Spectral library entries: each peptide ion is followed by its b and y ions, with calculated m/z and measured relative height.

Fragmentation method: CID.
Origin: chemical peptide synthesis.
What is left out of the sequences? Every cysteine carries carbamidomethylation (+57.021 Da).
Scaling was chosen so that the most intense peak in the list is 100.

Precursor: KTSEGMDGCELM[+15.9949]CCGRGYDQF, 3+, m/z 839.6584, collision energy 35
252.1266 : 1 b5++
294.1448 : 3 y2+
317.1819 : 1 b3+
375.1603 : 1 b7++
393.1825 : 2 y6++
409.1718 : 5 y3+
446.2245 : 1 b4+
501.7085 : 1 y8++
548.2077 : 1 b10++
572.2351 : 3 y4+
581.7239 : 3 y9++
604.7498 : 5 b11++
629.2566 : 7 y5+
634.2865 : 6 b6+
655.2416 : 7 y10++
678.2675 : 9 b12++
711.7836 : 8 y11++
749.3134 : 18 b7+
758.2828 : 10 b13++
776.3049 : 7 y12++
785.3577 : 54 y6+
806.3349 : 3 b8+
842.3792 : 1 y7+
856.3202 : 1 y13++
866.8088 : 3 b15++
884.8309 : 3 y14++
942.3444 : 4 y15++
944.8594 : 40 b16++
966.3655 : 3 b9+
973.3701 : 14 b17++
1002.4098 : 6 y8+
1007.8647 : 1 y16++
1036.3754 : 3 y17++
1054.9017 : 100 b18++
1095.4081 : 9 b10+
1112.4153 : 58 b19++
1144.4127 : 6 y19++
1162.4404 : 9 y9+
1176.4446 : 63 b20++
1194.9365 : 2 y20++
1208.4922 : 5 b11+
1309.4758 : 5 y10+
1355.5276 : 3 b12+
1422.5599 : 1 y11+
1515.5582 : 1 b13+
1551.6025 : 1 y12+
1675.5889 : 1 b14+
1732.6104 : 1 b15+
1768.6547 : 1 y14+

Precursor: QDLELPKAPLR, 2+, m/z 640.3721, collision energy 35
244.0928 : 6 b2+
288.2030 : 1 y2+
341.2239 : 4 y6++
357.1768 : 8 b3+
385.2558 : 13 y3+
397.7660 : 5 y7++
448.2478 : 1 b8++
456.2929 : 12 y4+
462.2873 : 2 y8++
486.2195 : 11 b4+
518.8293 : 63 y9++
553.3162 : 2 b10++
576.3428 : 9 y10++
584.3879 : 6 y5+
599.3035 : 17 b5+
681.4406 : 100 y6+
696.3563 : 1 b6+
794.5247 : 27 y7+
824.4512 : 3 b7+
895.4883 : 3 b8+
923.5673 : 22 y8+
992.5411 : 1 b9+
1036.6514 : 7 y9+
1105.6252 : 5 b10+
1151.6783 : 8 y10+

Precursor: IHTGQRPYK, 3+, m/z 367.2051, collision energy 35
126.0788 : 1 b2++
147.1128 : 5 y1+
176.6026 : 1 b3++
204.1181 : 1 y3++
205.1133 : 1 b4++
251.1503 : 27 b2+
269.1426 : 3 b5++
282.1686 : 1 y4++
310.1761 : 2 y2+
374.7086 : 3 y6++
395.7196 : 2 b7++
407.2289 : 4 y3+
409.2194 : 2 b4+
425.2325 : 100 y7++
477.2512 : 14 b8++
493.7620 : 31 y8++
537.2780 : 1 b5+
563.3300 : 1 y4+
691.3886 : 1 y5+
693.3791 : 1 b6+
748.4100 : 1 y6+
849.4577 : 1 y7+

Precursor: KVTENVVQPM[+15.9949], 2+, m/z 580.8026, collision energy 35
166.0532 : 1 y1+
228.1707 : 1 b2+
263.1060 : 62 y2+
329.2183 : 1 b3+
336.1898 : 1 b6++
385.7240 : 1 b7++
391.1646 : 9 y3+
449.7533 : 1 b8++
458.2609 : 1 b4+
490.2330 : 4 y4+
498.2797 : 2 b9++
572.3038 : 4 b5+
589.3014 : 1 y5+
671.3723 : 6 b6+
703.3444 : 1 y6+
770.4407 : 19 b7+
832.3869 : 1 y7+
898.4993 : 100 b8+
933.4346 : 1 y8+
995.5520 : 1 b9+
1032.5031 : 1 y9+

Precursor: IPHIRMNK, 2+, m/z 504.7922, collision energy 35
147.1128 : 1 y1+
211.1441 : 1 b2+
231.1472 : 1 b4++
261.1557 : 1 y2+
274.6523 : 1 y4++
309.1977 : 1 b5++
331.1943 : 1 y5++
348.2030 : 2 b3+
374.7180 : 1 b6++
392.1962 : 3 y3+
399.7238 : 100 y6++
431.7394 : 2 b7++
448.2502 : 33 y7++
461.2871 : 3 b4+
548.2973 : 4 y4+
617.3882 : 1 b5+
661.3814 : 5 y5+
748.4286 : 1 b6+
798.4403 : 7 y6+
862.4716 : 2 b7+
895.4930 : 1 y7+

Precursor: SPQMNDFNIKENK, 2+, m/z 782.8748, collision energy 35
261.1557 : 26 y2+
313.1506 : 12 b3+
373.2138 : 13 y6++
390.1983 : 32 y3+
444.1911 : 15 b4+
446.7480 : 5 y7++
504.2614 : 1 y8++
518.2933 : 74 y4+
558.2341 : 16 b5+
561.2829 : 3 y9++
588.2793 : 2 b10++
631.3774 : 26 y5+
652.8006 : 6 b11++
673.2610 : 99 b6+
690.8325 : 67 y11++
709.8221 : 31 b12++
739.3588 : 87 y12++
745.4203 : 39 y6+
820.3294 : 7 b7+
892.4887 : 100 y7+
934.3723 : 17 b8+
1007.5156 : 47 y8+
1047.4564 : 62 b9+
1121.5586 : 88 y9+
1175.5514 : 34 b10+
1252.5990 : 67 y10+
1304.5940 : 41 b11+
1380.6576 : 18 y11+
1418.6368 : 16 b12+

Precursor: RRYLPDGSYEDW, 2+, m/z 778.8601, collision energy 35
313.2095 : 1 b2+
320.1241 : 1 y2+
401.2219 : 22 b6++
429.7327 : 1 b7++
449.1667 : 1 y3+
473.2487 : 1 b8++
476.2728 : 1 b3+
554.7803 : 1 b9++
589.3569 : 2 b4+
612.2300 : 1 y4+
619.3016 : 9 b10++
676.8151 : 100 b11++
700.8095 : 1 y11++
756.2835 : 8 y6+
801.4366 : 14 b6+
858.4581 : 1 b7+
871.3104 : 1 y7+
945.4901 : 1 b8+
968.3632 : 2 y8+
1081.4473 : 1 y9+
1108.5535 : 1 b9+
1237.5961 : 1 b10+
1244.5106 : 1 y10+
1352.6229 : 1 b11+
1400.6117 : 1 y11+

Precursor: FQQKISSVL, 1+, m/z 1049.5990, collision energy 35
404.1928 : 3 b3+
405.2344 : 1 y4+
532.2878 : 6 b4+
645.3719 : 25 b5+
646.4134 : 6 y6+
732.4039 : 11 b6+
774.4720 : 3 y7+
819.4359 : 11 b7+
902.5306 : 1 y8+
918.5043 : 100 b8+